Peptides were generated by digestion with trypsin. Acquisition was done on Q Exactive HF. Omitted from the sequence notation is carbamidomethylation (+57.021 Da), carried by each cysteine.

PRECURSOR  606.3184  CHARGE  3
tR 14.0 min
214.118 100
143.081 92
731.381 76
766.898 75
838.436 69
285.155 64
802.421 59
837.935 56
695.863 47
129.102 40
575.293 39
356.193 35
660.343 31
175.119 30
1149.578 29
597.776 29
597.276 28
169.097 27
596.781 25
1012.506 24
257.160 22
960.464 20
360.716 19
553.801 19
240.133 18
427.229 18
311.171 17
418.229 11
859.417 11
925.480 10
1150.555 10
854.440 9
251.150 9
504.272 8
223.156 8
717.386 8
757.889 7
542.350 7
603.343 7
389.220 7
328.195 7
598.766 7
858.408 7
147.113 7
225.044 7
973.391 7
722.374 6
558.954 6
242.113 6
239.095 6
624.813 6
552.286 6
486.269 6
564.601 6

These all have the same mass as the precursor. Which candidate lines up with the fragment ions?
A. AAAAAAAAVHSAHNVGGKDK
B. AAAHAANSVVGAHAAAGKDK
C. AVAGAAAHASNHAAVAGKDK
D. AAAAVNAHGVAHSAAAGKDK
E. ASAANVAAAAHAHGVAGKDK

It's A: AAAAAAAAVHSAHNVGGKDK. Count of matched b and y ions: 20 for A, 6 for B, 1 for C, 8 for D and 1 for E.

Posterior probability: 99%
Ions assigned: y1 = 147.113, y5 = 504.272, y6 = 603.343, y7 = 717.386, y8 = 854.440, y9 = 925.480, y10 = 1012.506, y11 = 1149.578, y11 2+ = 575.293, y13 2+ = 660.343, y14 2+ = 695.863, y15 2+ = 731.381, y16 2+ = 766.898, y17 2+ = 802.421, y18 2+ = 837.935, b2 = 143.081, b3 = 214.118, b4 = 285.155, b5 = 356.193, b6 = 427.229, y1-H2O = 129.102, y5-H2O = 486.269, y15-H2O 2+ = 722.374, y16-H2O 2+ = 757.889, a4 = 257.160, a5 = 328.195, y18 2+ 13C = 838.436